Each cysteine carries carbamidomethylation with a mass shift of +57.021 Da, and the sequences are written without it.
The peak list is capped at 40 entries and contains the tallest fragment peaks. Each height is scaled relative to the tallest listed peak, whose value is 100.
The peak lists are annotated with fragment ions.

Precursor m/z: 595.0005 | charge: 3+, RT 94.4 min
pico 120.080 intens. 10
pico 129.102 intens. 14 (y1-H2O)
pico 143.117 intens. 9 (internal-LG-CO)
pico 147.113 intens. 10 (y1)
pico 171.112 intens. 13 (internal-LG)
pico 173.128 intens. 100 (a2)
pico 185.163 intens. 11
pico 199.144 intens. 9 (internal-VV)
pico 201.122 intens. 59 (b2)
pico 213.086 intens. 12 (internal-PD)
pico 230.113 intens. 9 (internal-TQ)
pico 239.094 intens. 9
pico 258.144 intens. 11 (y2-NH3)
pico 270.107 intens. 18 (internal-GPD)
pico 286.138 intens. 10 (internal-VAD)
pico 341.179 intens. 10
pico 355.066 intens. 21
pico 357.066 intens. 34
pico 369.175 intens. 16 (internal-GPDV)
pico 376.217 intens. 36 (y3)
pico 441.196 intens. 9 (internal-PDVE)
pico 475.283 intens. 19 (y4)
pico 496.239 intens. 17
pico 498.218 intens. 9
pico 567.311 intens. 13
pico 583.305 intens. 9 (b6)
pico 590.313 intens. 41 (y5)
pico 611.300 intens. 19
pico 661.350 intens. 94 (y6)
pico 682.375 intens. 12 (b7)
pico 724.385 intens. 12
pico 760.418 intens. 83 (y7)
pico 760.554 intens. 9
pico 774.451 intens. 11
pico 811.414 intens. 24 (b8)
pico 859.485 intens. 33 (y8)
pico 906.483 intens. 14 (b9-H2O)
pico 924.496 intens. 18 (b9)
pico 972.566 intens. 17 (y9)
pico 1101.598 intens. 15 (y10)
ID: SLLGPDVELVVADVTQK
Assignment confidence: 0.99
Elemental formula: C79H135N19O27; Precursor mass error: +1.2 ppm; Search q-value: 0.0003; Residues the ladder does not order: S1-L2, L3-D6, T15-Q16

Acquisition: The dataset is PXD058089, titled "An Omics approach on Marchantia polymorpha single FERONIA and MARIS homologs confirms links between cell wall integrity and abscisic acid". The sample originates from Marchantia polymorpha. Recorded for this sample: run type: fraction series; material: thallus with rhizoids; pooled conditions: Tak-1, Tak-2, Mpfer-1, Mpmri-1; extract: strong cation exchange fractionation; fraction: SCX fraction 5. Cleaved with trypsin. Measured on Q Exactive Plus (HCD).